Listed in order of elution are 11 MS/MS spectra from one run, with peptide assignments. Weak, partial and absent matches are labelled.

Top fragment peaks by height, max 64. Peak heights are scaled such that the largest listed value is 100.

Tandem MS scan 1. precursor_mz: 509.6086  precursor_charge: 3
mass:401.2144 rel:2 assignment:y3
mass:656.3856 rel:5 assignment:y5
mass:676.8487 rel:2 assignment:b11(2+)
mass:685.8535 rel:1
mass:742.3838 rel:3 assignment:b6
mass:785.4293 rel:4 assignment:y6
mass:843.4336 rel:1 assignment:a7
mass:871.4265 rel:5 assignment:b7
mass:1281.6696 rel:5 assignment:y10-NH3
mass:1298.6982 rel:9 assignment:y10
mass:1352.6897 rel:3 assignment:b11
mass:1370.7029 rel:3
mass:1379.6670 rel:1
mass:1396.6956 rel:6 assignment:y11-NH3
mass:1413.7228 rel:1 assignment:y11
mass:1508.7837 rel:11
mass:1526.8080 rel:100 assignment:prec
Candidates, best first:
- LDNKRN(deam)EVRPER, 0.85
- LDN(deam)KRNEVRPER, 0.15
The doubt is over which residue is modified.
Error: +5.1 ppm; Species: Chryseobacterium nematophagum

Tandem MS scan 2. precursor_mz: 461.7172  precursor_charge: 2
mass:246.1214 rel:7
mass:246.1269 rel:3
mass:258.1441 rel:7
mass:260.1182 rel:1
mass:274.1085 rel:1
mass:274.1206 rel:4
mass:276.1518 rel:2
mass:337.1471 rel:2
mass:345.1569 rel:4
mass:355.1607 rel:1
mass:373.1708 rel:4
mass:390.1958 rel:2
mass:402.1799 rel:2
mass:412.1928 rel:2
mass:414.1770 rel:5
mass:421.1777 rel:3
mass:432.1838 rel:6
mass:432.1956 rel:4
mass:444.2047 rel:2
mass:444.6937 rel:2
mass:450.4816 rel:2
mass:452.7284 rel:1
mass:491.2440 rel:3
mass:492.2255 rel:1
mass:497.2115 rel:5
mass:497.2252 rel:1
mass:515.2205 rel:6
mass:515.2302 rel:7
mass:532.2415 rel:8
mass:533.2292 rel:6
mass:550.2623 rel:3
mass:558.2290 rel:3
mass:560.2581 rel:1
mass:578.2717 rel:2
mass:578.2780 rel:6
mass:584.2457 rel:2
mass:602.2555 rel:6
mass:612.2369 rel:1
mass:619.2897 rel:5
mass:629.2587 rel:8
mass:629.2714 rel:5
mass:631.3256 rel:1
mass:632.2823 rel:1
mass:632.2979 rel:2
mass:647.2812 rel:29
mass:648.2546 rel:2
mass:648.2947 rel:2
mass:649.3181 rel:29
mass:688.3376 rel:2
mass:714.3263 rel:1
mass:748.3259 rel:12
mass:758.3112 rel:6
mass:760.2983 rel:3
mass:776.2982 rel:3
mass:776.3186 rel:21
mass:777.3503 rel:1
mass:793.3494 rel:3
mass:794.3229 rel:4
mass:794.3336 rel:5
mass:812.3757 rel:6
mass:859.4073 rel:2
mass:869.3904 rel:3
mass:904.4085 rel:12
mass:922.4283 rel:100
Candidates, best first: not identified

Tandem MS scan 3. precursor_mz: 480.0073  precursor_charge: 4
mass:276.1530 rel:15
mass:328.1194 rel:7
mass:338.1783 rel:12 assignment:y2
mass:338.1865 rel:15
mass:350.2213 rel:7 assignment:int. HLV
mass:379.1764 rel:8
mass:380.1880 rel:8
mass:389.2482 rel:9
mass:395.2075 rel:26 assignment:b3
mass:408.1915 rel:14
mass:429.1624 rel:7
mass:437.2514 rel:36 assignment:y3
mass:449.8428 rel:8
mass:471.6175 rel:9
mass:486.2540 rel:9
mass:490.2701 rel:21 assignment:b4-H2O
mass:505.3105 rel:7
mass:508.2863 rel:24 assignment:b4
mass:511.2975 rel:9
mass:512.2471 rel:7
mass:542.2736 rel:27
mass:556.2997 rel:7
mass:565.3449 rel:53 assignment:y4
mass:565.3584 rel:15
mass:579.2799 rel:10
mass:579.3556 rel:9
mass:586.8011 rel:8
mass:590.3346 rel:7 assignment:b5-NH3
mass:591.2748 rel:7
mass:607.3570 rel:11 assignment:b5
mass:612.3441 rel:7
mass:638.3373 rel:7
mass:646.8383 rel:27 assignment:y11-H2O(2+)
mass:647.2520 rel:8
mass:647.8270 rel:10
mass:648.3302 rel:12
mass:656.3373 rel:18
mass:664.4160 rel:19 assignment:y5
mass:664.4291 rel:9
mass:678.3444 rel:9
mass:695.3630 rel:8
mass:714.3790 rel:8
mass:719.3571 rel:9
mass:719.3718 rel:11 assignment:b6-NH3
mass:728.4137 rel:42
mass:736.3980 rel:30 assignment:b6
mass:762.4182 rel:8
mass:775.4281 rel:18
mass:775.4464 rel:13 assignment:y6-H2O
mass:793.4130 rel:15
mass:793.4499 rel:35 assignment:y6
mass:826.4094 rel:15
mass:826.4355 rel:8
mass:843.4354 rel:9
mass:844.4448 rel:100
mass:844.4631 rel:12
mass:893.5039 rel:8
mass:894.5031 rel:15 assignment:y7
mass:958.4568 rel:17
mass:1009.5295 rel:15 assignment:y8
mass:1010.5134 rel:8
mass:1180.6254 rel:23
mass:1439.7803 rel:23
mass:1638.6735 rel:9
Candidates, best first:
- KEHLVEATN(deam)TEVKVYR, 0.95
Error: -0.1 ppm

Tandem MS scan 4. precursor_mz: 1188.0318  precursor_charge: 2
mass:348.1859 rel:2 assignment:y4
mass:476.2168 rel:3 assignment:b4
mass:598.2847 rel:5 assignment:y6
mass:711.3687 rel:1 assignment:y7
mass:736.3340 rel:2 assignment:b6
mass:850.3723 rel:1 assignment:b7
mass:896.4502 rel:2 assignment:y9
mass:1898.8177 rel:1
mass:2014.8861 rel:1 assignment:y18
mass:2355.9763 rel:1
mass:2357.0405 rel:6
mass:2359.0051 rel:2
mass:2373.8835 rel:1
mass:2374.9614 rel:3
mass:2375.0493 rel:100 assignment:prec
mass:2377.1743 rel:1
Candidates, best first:
- FVNDPYNYN(deam)STYNAISYSGGK, 0.60
- FVNDPYNYNSTYNAISYSGGK via the M+1 peak, 0.15
- FVNDPYN(deam)YNSTYNAISYSGGK, 0.05

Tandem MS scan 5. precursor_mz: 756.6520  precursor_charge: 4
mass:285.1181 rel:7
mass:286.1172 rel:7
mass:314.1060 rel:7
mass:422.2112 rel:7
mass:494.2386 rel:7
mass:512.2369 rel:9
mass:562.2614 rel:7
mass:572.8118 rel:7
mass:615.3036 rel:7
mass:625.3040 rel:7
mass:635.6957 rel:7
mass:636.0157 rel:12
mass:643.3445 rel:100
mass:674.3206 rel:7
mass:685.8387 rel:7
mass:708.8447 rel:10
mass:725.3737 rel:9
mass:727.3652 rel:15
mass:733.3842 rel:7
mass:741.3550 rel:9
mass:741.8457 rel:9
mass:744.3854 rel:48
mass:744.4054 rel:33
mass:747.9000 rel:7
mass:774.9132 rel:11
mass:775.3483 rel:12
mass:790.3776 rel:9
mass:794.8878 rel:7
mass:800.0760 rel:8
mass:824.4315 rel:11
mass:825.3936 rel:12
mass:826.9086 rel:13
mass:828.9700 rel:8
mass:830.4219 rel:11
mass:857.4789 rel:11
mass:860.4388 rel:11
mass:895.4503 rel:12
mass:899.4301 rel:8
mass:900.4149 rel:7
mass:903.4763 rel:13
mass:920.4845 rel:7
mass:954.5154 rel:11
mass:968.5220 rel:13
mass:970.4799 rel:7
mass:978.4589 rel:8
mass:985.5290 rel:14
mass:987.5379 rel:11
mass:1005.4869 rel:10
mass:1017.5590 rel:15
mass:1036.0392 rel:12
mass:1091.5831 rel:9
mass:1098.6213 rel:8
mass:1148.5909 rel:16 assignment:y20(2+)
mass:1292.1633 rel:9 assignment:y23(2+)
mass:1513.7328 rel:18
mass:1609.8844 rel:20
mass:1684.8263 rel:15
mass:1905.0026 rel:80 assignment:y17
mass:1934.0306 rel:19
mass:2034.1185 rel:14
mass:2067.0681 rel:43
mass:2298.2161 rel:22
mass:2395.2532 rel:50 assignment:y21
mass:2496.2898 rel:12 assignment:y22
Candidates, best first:
- NIVNSTVDIYPSQ(deam)VKDVMTISSKENLK, 0.20
- NIVNSTVDIYPSQVKDVMTISSKEN(deam)LK, 0.10
The doubt is over which residue is modified.

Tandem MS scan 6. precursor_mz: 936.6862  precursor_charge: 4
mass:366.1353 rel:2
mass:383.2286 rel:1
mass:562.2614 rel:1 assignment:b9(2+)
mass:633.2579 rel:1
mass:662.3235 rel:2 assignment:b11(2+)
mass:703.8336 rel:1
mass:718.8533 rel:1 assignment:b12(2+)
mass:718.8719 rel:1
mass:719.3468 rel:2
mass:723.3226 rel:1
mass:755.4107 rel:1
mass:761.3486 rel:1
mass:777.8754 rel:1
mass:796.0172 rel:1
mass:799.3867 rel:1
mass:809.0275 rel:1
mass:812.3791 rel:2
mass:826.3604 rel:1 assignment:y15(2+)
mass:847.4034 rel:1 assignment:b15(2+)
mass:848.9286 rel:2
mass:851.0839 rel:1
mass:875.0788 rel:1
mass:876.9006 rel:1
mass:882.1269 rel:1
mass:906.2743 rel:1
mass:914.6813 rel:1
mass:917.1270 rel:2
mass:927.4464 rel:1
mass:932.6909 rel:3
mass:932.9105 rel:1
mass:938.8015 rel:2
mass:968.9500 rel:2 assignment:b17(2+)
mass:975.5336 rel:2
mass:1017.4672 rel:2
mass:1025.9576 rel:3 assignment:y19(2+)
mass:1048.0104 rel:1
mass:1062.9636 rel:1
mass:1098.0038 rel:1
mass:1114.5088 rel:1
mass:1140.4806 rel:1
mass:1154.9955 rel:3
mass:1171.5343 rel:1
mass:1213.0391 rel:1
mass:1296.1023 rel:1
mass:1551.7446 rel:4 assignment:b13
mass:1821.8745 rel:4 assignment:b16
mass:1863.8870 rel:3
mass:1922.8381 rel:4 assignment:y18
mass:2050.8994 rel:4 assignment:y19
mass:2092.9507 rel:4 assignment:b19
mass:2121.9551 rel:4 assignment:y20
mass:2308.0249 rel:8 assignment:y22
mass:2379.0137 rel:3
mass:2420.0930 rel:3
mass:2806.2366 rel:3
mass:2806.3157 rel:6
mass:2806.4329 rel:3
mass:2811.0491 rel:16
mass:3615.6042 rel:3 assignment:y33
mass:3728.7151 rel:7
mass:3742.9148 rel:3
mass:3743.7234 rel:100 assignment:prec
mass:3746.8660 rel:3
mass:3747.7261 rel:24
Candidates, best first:
- KDDLSKFEC(cam)TVIDAAQN(deam)GVMDSSSRPNADDSTLR, 0.45
- KDDLSKFEC(cam)TVIDAAQNGVMDSSSRPN(deam)ADDSTLR, 0.25
- KDDLSKFEC(cam)TVIDAAQNGVMDSSSRPNADDSTLR(cit), 0.05
The doubt is over which residue is modified.

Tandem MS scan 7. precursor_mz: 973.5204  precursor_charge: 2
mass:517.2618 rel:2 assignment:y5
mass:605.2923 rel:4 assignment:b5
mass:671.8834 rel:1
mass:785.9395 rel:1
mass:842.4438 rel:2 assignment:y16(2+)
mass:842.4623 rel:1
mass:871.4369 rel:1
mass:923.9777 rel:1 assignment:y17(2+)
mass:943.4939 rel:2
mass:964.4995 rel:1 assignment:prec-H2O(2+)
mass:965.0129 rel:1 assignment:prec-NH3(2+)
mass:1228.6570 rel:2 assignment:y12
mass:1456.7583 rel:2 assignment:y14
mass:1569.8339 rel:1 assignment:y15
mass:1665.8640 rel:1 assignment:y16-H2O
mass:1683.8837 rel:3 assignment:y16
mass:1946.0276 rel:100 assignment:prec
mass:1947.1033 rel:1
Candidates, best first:
- VYNLDIN(deam)GLKNALSN(deam)APK, 0.50
- VYNLDINGLKN(deam)ALSN(deam)APK, 0.30
- VYNLDIN(deam)GLKN(deam)ALSNAPK, 0.05
The doubt is over which residue is modified.

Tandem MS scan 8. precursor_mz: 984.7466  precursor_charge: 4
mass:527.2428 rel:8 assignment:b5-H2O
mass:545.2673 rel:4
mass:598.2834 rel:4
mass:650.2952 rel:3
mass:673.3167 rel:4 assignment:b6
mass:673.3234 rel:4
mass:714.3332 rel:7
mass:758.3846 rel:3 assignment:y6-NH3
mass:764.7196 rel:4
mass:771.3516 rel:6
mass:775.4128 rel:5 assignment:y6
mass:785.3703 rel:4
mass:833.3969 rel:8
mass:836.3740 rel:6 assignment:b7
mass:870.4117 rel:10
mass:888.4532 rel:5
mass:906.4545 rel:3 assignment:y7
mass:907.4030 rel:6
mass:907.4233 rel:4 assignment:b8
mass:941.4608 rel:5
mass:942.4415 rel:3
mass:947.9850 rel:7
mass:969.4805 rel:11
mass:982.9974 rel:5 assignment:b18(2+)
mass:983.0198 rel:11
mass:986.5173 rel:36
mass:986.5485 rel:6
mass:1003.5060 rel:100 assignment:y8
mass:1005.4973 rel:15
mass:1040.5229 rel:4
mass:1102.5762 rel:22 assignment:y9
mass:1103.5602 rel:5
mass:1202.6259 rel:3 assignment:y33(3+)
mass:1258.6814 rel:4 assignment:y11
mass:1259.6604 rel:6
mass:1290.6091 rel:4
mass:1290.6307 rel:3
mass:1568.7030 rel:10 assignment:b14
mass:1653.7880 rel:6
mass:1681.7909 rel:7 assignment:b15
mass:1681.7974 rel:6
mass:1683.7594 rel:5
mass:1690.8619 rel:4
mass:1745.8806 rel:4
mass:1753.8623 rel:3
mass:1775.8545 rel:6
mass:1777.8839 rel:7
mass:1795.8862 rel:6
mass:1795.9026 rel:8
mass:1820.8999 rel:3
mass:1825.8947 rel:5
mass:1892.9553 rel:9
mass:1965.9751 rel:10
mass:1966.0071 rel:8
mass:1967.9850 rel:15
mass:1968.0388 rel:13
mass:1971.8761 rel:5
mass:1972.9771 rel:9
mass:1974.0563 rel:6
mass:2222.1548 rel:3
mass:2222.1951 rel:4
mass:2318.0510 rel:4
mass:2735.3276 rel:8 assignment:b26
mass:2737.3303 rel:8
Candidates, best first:
- SENTLQYASTN(deam)EKTLIVAPQTAGC(cam)VGVVPMQC(cam)LQVK, 0.75
- SENTLQYASTNEKTLIVAPQ(deam)TAGC(cam)VGVVPMQC(cam)LQVK, 0.05
The doubt is over which residue is modified.

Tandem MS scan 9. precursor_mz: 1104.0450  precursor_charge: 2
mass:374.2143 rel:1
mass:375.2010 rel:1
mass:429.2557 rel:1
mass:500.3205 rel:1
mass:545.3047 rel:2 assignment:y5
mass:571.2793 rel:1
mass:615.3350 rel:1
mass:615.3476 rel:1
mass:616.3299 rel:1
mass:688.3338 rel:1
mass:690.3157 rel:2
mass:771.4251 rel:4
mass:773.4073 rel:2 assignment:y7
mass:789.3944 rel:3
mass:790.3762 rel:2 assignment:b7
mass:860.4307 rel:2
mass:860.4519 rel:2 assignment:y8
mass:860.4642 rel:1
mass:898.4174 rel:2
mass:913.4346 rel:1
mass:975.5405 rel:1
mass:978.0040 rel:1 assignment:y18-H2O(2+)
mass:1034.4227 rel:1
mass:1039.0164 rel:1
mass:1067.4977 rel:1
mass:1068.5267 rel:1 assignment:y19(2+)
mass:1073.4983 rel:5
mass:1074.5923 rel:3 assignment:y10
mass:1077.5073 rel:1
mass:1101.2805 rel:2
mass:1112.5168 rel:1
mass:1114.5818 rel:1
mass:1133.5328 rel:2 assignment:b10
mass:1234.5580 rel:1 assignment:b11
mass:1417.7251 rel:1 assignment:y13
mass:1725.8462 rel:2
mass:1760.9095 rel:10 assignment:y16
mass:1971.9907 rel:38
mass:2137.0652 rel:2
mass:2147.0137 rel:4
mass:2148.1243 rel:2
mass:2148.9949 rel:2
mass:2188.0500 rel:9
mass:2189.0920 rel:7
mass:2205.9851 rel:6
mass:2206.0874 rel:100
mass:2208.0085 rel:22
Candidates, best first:
- AYPN(deam)PFVDEVTISDIANVNK, 0.65

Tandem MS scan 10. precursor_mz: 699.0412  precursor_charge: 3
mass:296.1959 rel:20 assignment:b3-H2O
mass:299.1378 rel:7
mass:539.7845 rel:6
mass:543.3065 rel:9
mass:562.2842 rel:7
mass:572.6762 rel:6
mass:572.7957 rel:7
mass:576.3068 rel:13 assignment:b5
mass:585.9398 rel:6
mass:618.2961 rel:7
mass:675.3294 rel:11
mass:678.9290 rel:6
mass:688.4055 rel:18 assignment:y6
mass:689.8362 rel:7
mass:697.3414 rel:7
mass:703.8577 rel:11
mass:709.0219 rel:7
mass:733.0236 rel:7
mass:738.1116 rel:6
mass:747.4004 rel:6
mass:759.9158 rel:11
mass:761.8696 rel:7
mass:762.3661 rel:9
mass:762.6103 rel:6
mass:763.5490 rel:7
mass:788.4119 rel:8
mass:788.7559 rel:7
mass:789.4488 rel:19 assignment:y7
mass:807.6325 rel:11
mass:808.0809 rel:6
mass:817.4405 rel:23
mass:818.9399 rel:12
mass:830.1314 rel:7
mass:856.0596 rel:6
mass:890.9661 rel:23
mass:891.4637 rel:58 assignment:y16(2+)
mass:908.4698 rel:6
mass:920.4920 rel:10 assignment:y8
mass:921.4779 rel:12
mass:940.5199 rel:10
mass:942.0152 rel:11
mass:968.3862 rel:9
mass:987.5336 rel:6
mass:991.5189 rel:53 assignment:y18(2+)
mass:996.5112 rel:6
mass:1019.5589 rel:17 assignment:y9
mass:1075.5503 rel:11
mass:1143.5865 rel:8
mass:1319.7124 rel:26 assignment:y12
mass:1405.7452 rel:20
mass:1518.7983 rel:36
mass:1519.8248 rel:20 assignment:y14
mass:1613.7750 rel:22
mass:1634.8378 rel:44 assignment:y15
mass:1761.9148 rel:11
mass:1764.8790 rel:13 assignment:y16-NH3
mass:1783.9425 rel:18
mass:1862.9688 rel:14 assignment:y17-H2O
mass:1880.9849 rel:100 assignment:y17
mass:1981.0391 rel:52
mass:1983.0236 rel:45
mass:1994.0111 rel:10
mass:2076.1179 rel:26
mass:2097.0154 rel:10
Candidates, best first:
- LTVFDISGKN(deam)VMTQNVTVK, 0.80
- LTVFDISGKNVMTQNVTVK via the M+1 peak, 0.10
Either deamidation, or the instrument picked a heavier isotope.
Species: Chryseobacterium nematophagum

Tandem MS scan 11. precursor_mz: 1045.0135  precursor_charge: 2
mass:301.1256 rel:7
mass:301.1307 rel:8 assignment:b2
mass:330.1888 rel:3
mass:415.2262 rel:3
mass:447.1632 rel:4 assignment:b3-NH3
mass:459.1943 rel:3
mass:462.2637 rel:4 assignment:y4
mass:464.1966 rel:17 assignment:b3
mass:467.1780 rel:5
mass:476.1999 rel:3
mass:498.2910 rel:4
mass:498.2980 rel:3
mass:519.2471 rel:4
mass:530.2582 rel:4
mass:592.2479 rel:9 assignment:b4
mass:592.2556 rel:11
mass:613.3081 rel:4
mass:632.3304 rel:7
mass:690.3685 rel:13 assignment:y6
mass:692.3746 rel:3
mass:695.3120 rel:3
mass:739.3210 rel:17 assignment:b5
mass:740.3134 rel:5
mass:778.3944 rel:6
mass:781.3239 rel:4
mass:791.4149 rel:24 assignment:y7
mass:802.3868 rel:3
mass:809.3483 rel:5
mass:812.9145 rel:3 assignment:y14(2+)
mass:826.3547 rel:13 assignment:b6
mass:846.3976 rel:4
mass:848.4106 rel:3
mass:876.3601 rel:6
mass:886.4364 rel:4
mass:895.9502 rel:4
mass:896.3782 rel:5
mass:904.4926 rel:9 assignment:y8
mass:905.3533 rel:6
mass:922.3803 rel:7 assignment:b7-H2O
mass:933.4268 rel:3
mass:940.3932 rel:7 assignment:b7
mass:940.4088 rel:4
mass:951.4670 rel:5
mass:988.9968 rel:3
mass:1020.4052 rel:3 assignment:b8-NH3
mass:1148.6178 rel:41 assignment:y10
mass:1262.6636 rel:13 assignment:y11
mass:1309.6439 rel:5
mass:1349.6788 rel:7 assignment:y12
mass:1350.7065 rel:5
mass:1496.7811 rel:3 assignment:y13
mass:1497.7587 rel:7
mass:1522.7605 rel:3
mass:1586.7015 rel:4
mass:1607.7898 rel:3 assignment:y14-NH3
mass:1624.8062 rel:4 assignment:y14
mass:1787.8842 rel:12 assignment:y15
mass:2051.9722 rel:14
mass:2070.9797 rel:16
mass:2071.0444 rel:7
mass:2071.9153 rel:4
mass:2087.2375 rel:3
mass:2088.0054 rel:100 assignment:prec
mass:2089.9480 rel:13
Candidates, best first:
- NWYQFSNPFLTN(deam)LDLSK via the M+1 peak, 0.90
Species: Chryseobacterium nematophagum

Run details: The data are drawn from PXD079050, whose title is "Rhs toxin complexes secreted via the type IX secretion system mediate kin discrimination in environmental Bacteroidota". The sample was sourced from Chryseobacterium nematophagum. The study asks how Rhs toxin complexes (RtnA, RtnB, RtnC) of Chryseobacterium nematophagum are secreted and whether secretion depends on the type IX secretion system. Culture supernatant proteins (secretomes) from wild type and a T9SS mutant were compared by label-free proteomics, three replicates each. Sample conditions: material: culture supernatant (secreted proteins); genotype: wild type; time: overnight culture; extract: TCA precipitation. Proteolysis was carried out with trypsin. Note that the instrument was timsTOF HT.